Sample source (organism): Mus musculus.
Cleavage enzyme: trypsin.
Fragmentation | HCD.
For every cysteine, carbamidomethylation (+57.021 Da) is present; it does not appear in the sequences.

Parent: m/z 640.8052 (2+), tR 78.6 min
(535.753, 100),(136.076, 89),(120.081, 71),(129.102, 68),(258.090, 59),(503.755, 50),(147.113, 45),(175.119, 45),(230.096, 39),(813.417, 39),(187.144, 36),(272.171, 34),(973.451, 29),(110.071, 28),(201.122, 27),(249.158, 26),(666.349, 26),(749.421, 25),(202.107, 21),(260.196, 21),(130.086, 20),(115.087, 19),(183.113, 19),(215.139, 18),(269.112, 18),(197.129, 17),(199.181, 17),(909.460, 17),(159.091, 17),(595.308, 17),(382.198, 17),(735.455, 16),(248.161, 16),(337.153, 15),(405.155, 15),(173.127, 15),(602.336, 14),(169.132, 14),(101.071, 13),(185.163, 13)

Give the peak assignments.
{"101.071": "immonium Q", "120.081": "immonium F", "129.102": "y(1)-H2O+", "130.086": "y(1)-NH3+", "147.113": "y(1)+", "183.113": "a(2)+", "248.161": "y(2)+", "503.755": "y(9)-CH4SO++", "535.753": "y(9)++", "595.308": "y(5)+", "666.349": "y(6)+", "749.421": "y(7)-CH4SO+", "813.417": "y(7)+", "973.451": "y(8)+"}

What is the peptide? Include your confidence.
{"[Gln->pyro-Glu]-QVPCFASM[Oxidation]LTK": "99%"}